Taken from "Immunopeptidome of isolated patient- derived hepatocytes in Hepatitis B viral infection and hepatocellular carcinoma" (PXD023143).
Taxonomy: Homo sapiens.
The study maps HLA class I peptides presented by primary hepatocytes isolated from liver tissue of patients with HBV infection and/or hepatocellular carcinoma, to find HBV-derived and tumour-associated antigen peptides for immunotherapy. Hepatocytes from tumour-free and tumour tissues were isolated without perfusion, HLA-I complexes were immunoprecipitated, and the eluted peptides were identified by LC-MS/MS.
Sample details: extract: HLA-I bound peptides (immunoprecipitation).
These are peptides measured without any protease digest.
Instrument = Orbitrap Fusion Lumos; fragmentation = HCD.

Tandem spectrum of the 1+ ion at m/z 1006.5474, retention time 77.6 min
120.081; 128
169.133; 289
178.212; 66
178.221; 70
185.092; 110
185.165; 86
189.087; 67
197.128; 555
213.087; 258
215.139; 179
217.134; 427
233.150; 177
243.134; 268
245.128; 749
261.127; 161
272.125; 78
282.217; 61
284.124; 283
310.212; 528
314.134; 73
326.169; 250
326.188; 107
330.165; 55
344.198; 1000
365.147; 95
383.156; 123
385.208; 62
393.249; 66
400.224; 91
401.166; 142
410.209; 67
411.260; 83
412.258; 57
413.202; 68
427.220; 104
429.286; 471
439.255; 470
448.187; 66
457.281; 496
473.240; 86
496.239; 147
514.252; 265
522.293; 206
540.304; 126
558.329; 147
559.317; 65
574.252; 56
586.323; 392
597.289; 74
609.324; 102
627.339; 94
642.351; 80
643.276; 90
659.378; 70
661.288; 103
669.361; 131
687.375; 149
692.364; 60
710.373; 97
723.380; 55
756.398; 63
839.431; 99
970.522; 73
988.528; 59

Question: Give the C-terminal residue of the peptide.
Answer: L/I (leucine or isoleucine).

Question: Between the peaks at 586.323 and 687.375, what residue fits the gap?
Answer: Spacing 101.052 -> threonine (T), residue mass 101.048.

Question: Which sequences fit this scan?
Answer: FPVIETSTL [99%]

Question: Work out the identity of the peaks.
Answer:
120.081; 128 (imm. F)
169.133; 289 (n/a)
178.212; 66 (n/a)
178.221; 70 (n/a)
185.092; 110 (n/a)
185.165; 86 (n/a)
189.087; 67 (n/a)
197.128; 555 (n/a)
213.087; 258 (n/a)
215.139; 179 (y2-H2O)
217.134; 427 (a2)
233.150; 177 (y2)
243.134; 268 (n/a)
245.128; 749 (b2)
261.127; 161 (n/a)
272.125; 78 (n/a)
282.217; 61 (n/a)
284.124; 283 (n/a)
310.212; 528 (PVI internal)
314.134; 73 (n/a)
326.169; 250 (n/a)
326.188; 107 (n/a)
330.165; 55 (n/a)
344.198; 1000 (b3)
365.147; 95 (n/a)
383.156; 123 (n/a)
385.208; 62 (n/a)
393.249; 66 (n/a)
400.224; 91 (n/a)
401.166; 142 (n/a)
410.209; 67 (n/a)
411.260; 83 (n/a)
412.258; 57 (n/a)
413.202; 68 (n/a)
427.220; 104 (n/a)
429.286; 471 (a4)
439.255; 470 (PVIE internal)
448.187; 66 (n/a)
457.281; 496 (b4)
473.240; 86 (n/a)
496.239; 147 (n/a)
514.252; 265 (n/a)
522.293; 206 (n/a)
540.304; 126 (PVIET internal)
558.329; 147 (a5)
559.317; 65 (n/a)
574.252; 56 (n/a)
586.323; 392 (b5)
597.289; 74 (n/a)
609.324; 102 (n/a)
627.339; 94 (PVIETS internal)
642.351; 80 (n/a)
643.276; 90 (n/a)
659.378; 70 (a6)
661.288; 103 (n/a)
669.361; 131 (b6-H2O)
687.375; 149 (b6)
692.364; 60 (n/a)
710.373; 97 (n/a)
723.380; 55 (n/a)
756.398; 63 (b7-H2O)
839.431; 99 (n/a)
970.522; 73 (n/a)
988.528; 59 (parent-H2O)

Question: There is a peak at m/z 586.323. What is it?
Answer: m/z 586.323 is identified as b5, representing the first 5 residues (FPVIE), charge 1+.